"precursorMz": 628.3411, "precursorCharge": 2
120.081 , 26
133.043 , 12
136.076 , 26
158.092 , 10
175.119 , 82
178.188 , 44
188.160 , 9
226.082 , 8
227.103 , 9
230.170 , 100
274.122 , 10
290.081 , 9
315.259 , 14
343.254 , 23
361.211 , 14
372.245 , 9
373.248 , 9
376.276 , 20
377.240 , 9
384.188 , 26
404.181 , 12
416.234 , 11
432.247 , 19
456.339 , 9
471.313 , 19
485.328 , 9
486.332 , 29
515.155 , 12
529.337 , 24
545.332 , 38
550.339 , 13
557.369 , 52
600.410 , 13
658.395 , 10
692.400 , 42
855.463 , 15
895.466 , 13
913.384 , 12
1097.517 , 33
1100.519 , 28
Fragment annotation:
- y1 +R, 175.119
- y7, 895.466
- b1 +(+229.16)-M, 361.211
- b2 +A, 432.247
- b3 +L, 545.332
- b4 +F, 692.400
- b5 +Y, 855.463
- y1-NH3, 158.092
- y3-NH3, 384.188
- imm(F), 120.081
- imm(Y), 136.076
- whole tag, 230.170
Peptide matches:
* (+229.16)-MALFYPER (prob. 0.99)
Precursor error: +3.4 ppm
Explained intensity: 47%
Bonds covered: 6 of 7
Precursor neutral mass: 1254.668 Da
Residues the ladder does not order: P6-E7

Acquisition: Origin (species): Homo sapiens. The protein sample was treated with trypsin for digestion. Peptides were fragmented with HCD and the spectra were recorded on Q Exactive.